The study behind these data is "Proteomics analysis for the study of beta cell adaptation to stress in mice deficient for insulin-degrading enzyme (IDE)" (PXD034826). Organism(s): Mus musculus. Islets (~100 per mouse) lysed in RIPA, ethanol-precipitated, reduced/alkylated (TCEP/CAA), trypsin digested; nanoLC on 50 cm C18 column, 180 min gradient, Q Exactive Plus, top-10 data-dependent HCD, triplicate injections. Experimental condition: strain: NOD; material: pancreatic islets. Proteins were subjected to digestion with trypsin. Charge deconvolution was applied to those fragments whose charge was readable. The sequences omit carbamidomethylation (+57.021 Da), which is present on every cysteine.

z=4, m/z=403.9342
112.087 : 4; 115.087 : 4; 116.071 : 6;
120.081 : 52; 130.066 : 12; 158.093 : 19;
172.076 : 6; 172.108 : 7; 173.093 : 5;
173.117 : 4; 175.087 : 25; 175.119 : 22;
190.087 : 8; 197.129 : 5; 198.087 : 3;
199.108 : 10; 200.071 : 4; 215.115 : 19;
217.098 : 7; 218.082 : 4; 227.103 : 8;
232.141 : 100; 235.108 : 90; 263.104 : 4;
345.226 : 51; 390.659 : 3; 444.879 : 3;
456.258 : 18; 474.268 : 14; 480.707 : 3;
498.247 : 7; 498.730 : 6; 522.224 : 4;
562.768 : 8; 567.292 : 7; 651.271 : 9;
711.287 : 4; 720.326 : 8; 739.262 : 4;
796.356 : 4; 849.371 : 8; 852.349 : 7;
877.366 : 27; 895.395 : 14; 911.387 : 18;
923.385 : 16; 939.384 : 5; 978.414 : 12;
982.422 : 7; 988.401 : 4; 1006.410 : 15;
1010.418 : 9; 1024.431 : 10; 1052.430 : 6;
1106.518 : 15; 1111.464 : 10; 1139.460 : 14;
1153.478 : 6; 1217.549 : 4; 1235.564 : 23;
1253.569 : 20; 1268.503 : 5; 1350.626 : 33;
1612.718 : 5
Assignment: unidentified
Precursor neutral mass: 1611.708 Da